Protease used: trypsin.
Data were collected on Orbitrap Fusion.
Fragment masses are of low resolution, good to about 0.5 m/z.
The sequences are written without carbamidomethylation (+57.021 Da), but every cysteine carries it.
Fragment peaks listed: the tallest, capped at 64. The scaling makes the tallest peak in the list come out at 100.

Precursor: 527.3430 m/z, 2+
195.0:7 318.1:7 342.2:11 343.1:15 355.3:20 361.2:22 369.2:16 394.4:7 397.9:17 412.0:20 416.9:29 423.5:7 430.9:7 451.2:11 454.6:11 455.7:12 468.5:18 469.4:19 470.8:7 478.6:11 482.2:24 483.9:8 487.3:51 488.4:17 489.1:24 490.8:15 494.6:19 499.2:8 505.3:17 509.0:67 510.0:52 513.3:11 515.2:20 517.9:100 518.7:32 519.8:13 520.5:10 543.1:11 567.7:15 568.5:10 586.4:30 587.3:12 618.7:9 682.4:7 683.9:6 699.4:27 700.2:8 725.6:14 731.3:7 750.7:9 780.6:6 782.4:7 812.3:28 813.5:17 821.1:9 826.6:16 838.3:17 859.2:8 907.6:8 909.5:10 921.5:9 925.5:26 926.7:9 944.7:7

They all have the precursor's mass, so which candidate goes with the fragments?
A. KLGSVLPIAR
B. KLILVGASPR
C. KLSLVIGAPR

Answer: B (KLILVGASPR). The matched b and y ions number 2 for A, 9 for B and 6 for C.

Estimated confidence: confident, 99%
Fragment assignments: y3-NH3+ at 342.2; b3+ at 355.3; b4-NH3+ at 451.2; b4+ at 468.5; y5+ at 487.3; y5+ isotope at 488.4; p-H2O++ at 517.9; y6+ at 586.4; y6+ isotope at 587.3; y7-NH3+ at 682.4; y7+ at 699.4; b8+ at 782.4; y8+ at 812.3; y8+ isotope at 813.5; y9-H2O+ at 907.6; y9+ at 925.5